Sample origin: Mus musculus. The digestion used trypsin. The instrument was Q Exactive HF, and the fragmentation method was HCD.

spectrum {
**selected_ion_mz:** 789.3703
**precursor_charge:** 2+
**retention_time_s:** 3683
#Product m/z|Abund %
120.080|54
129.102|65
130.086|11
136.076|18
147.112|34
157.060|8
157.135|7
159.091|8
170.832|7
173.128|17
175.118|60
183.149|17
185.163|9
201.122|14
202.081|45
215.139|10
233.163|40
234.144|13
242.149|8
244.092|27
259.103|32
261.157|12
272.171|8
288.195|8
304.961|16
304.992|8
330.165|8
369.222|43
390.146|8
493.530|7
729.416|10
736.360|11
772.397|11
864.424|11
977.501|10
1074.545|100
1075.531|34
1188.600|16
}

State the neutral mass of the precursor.
It is 1576.726 Da, since (m/z − 1.00728) × 2 gives that value.

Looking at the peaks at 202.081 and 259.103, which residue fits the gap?
Delta = 57.022; match: glycine (G) (residue mass 57.021).

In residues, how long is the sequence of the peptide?
The peptide has 14 residues.

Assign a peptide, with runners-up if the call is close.
1) NSGMNPIQTMTEVR (prob. 99%)

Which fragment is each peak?
| m/z | ion |
|---|---|
| 175.118 | y1 |
| 202.081 | b2 |
| 259.103 | b3 |
| 330.165 | internal TEV |
| 390.146 | b4 |
| 736.360 | y6 |
| 864.424 | y7 |
| 977.501 | y8 |
| 1074.545 | y9 |
| 1188.600 | y10 |

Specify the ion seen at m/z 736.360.
The peak at m/z 736.360 belongs to y6, i.e. the last 6 residues (TMTEVR), charge 1+.

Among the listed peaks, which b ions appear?
b2, b3 and b4.